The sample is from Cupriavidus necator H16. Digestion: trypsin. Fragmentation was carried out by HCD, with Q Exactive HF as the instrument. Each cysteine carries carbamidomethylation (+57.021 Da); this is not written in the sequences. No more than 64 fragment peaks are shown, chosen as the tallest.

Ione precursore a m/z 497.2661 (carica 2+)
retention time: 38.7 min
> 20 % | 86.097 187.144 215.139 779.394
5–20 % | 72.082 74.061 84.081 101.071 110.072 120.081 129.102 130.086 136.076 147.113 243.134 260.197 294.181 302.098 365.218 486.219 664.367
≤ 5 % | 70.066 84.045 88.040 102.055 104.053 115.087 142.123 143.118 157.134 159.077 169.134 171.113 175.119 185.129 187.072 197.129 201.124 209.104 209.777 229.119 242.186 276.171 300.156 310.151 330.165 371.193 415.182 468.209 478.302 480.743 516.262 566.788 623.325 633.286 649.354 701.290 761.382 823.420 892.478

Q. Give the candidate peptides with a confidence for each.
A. TLDGELAFK (99%)

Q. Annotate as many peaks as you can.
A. a2 187.14, imm. L/I 86.10, y7 779.39, b2 215.14, y1 147.11, a1 74.06, y1-H2O 129.10, y2 294.18, y6 664.37, imm. F 120.08, internal EL 243.13, y3 365.22, internal DGE 302.10, imm. K-NH3 84.08, y1-NH3 130.09, internal LA-CO 157.13, imm. E 102.06, imm. E-H2O 84.05, y4 478.30, internal LDGE 415.18, b2-H2O 197.13, internal LA 185.13, internal GEL 300.16, internal LD-CO 201.12, internal LD 229.12, internal GE 187.07, internal GELA 371.19, y8 892.48, internal GE-CO 159.08, y7-H2O 761.38, y2-H2O 276.17, b3 330.17, imm. D 88.04

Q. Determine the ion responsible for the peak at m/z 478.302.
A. Identity of m/z 478.302: y4 - the last 4 residues (LAFK), charge 1+.

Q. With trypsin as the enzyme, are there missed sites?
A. No missed sites.